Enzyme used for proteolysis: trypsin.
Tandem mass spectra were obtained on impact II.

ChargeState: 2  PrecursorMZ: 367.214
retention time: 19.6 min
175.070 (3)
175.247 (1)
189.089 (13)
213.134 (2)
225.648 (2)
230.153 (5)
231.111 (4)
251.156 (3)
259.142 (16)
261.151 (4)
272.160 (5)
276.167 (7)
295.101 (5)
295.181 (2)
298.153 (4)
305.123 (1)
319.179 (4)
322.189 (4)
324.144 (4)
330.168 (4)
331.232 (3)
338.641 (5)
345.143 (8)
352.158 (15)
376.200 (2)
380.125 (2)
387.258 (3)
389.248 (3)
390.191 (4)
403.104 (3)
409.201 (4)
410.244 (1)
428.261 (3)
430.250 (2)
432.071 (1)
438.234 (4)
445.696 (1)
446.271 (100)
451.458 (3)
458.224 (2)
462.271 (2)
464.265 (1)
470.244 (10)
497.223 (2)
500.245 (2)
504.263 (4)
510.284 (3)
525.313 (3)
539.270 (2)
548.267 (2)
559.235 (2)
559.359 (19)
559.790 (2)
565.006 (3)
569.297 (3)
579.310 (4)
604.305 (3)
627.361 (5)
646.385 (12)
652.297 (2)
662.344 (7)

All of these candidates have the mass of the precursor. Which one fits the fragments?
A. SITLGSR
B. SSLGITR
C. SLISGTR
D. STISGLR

Answer: B

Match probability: 95%
Peaks accounted for: 175.070 b2, 259.142 y2-NH3, 272.160 internal-GIT, 276.167 y2, 389.248 y3, 428.261 y4-H2O, 446.271 y4, 559.359 y5, 646.385 y6